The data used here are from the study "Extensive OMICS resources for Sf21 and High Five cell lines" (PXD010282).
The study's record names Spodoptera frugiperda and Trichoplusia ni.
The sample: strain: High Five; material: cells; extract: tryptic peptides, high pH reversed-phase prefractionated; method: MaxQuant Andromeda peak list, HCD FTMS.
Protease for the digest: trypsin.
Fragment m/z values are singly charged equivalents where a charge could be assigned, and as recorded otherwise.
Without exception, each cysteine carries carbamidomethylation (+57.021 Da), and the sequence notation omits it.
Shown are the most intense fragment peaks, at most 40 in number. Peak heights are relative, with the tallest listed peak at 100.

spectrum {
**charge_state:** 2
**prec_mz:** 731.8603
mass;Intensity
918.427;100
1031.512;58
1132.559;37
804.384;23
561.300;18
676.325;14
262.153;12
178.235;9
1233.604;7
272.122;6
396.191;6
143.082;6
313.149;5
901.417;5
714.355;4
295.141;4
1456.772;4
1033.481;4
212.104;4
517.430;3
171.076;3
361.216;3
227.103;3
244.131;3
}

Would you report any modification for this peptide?
No, none.

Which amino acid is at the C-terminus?
Arginine, i.e. R.

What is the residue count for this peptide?
Its length is 14 residues.

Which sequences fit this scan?
AASTTLNQDEAVSR (prob. 99%)

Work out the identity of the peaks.
143.082 -> b2 | 212.104 -> b3-H2O | 262.153 -> y2 | 313.149 -> b4-H2O | 361.216 -> y3 | 561.300 -> y5 | 676.325 -> y6 | 804.384 -> y7 | 918.427 -> y8 | 1031.512 -> y9 | 1132.559 -> y10 | 1233.604 -> y11